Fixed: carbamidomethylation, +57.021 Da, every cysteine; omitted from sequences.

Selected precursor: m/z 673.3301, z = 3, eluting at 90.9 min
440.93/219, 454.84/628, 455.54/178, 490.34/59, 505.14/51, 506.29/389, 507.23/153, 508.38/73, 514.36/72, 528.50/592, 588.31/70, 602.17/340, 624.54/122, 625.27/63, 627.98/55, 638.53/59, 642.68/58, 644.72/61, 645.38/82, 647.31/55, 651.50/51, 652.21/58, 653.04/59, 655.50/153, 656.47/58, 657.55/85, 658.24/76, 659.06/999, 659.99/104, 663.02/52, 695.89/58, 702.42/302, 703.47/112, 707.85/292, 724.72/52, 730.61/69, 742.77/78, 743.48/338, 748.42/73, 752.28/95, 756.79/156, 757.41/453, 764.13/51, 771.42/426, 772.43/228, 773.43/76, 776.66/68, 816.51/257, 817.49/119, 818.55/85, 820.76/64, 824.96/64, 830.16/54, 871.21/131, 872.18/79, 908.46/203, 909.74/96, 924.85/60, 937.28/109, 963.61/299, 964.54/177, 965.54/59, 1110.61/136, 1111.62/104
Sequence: [Gln->pyro-Glu]-QDRFAGLHFFNPVPMMK
Match confidence: 0.99
Modified residues: cyclisation to pyroglutamate on the N-terminus
Chemical formula: C94H136N24O22S2
Theoretical neutral mass: 2016.9702 Da
Error: -0.9 ppm
Matched intensity: 60%
Backbone bonds with an ion: 8 of 16
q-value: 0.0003
Protein: Hydroxyacyl-coenzyme A dehydrogenase, mitochondrial (Hadh, Q61425)
Organism: Mus musculus
Precursor neutral mass: 2016.968 Da
Stretches of unproven order: Q1-G6, P12-V13, P14-M15, M16-K17
Peak identities: b8++ = 454.84 | y4 = 506.29 | y4 isotope = 507.23 | b9++ = 528.50 | y5-NH3 = 588.31 | b10++ = 602.17 | y10++ = 624.54 | b6 = 658.24 | b11++ = 659.06 | y6 = 702.42 | y6 isotope = 703.47 | b13++ = 756.79 | b7 = 771.42 | b7 isotope = 772.43 | y7 = 816.51 | y7 isotope = 817.49 | b15++ = 871.21 | b8 = 908.46 | y8 = 963.61 | y8 isotope = 964.54 | y9 = 1110.61 | y9 isotope = 1111.62

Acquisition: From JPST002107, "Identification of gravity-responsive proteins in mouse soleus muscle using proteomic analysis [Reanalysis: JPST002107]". The analysed material came from Mus musculus. Protease for the digest: trypsin. Data were collected with CID fragmentation on LTQ Orbitrap Elite. Expect fragment mass errors of up to 0.5 m/z.